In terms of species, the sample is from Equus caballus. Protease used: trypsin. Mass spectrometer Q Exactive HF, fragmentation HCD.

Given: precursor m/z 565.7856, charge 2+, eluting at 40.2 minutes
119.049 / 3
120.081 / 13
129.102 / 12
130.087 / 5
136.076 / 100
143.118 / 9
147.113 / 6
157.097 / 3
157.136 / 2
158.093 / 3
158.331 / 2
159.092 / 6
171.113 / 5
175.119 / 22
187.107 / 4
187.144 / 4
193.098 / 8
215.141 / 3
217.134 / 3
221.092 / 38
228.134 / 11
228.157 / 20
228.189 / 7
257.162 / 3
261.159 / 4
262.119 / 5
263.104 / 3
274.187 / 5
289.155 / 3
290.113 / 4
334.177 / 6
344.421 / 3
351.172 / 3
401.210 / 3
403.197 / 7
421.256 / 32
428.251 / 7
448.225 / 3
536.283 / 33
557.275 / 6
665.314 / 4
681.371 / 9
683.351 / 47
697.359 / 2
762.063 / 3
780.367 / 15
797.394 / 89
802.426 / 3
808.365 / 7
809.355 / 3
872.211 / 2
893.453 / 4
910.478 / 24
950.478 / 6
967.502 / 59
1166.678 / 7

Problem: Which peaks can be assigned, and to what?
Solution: 175.119 = y1+, 274.187 = y2+, 421.256 = y3+, 536.283 = y4+, 683.351 = y5+, 263.104 = b2+, 448.225 = b4+, 158.093 = y1-NH3+, 257.162 = y2-NH3+, 557.275 = parent-NH3++, 120.081 = Imm-F

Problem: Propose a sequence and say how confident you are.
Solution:
#1 FDGKFDFVR 0.99

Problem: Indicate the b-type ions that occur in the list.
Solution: b2 and b4.

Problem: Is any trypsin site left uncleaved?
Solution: 1, namely after K4.

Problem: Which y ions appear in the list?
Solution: y1, y2, y3, y4 and y5.

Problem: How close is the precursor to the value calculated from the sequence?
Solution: +0.9 ppm, based on a calculated m/z of 565.7851.